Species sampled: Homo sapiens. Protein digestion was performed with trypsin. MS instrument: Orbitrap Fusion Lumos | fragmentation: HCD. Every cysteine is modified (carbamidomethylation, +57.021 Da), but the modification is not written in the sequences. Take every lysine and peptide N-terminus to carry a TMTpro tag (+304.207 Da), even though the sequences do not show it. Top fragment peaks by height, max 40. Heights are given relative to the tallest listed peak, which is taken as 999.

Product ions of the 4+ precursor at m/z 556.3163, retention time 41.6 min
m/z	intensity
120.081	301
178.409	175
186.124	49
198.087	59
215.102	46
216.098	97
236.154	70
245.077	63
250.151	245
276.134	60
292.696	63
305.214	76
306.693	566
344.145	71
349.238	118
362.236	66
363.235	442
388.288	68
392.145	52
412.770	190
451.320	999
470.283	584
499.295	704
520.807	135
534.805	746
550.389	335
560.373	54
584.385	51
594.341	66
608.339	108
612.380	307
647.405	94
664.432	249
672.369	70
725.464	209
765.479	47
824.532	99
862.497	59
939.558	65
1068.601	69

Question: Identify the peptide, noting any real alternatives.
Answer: GHIIVDEFQNTNVK
Conf.: 99%

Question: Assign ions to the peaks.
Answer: 120.08 -> imm F, 198.09 -> internal-NT-H2O, 215.10 -> internal-VD, 216.10 -> internal-NT, 245.08 -> internal-DE, 250.15 -> b2²⁺, 276.13 -> internal-FQ, 305.21 -> cleaved tag, 306.69 -> b3²⁺, 344.15 -> internal-VDE, 362.24 -> b1, 363.24 -> b4²⁺, 392.15 -> internal-DEF, 412.77 -> b5²⁺, 451.32 -> y1, 470.28 -> b6²⁺, 499.30 -> b2, 534.81 -> b7²⁺, 550.39 -> y2, 584.39 -> a3, 608.34 -> b8²⁺, 612.38 -> b3, 647.41 -> y3-NH3, 664.43 -> y3, 672.37 -> b9²⁺, 725.46 -> b4, 765.48 -> y4, 824.53 -> b5, 939.56 -> b6, 1068.60 -> b7

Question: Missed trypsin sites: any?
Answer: None were missed.

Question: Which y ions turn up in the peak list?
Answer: y1, y2, y3 and y4.